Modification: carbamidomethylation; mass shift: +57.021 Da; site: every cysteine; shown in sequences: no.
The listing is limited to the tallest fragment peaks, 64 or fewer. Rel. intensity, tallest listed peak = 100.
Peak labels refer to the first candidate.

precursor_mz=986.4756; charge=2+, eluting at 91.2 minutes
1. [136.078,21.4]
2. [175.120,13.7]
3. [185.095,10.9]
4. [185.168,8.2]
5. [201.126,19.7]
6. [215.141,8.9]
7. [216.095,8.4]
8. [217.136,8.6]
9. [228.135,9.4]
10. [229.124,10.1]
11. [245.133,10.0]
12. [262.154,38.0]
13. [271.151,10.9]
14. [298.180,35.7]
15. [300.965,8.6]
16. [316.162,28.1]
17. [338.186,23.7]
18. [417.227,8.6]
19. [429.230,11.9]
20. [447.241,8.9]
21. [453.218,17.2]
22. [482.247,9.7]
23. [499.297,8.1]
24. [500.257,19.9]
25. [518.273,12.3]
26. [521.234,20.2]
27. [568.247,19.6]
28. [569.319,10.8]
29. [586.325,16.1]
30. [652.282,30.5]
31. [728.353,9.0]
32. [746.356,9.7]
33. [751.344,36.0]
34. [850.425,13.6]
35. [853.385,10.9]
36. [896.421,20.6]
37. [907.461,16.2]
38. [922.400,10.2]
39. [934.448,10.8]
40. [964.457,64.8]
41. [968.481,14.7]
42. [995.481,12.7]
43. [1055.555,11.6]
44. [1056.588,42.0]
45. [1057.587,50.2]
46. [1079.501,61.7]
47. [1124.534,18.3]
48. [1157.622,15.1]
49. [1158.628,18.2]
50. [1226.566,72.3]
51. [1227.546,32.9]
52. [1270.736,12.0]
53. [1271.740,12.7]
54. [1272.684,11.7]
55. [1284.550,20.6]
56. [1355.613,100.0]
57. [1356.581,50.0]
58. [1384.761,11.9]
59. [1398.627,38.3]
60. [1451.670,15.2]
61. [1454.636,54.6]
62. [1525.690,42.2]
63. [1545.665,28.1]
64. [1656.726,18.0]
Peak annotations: 175.120: y_1; 185.095: b_2-H2O; 215.141: int. TI; 217.136: int. IM-CO; 245.133: int. IM; 262.154: y_2; 298.180: b_3-H2O; 500.257: b_5-H2O; 518.273: b_5; 521.234: y_5; 652.282: y_6; 728.353: b_7-H2O; 751.344: y_7; 850.425: y_8; 964.457: y_10; 1079.501: y_11; 1226.566: y_12; 1355.613: y_13; 1451.670: b_14; 1454.636: y_14; 1525.690: y_15; 1656.726: y_16
Candidate: TTIMAVEFDGGVVMGSDSR [99%]
Modifications: none | Monoisotopic mass: 1970.9078 Da | Intensity explained: 49% | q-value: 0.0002 | Species: Homo sapiens | Observed mass: 1970.937 Da | Order taken from the database: T1-I3, G15-D17

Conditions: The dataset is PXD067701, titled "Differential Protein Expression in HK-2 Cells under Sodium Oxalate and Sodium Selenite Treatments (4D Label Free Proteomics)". The sample is from Homo sapiens. Protein cleavage by trypsin. Acquired on Q Exactive with HCD.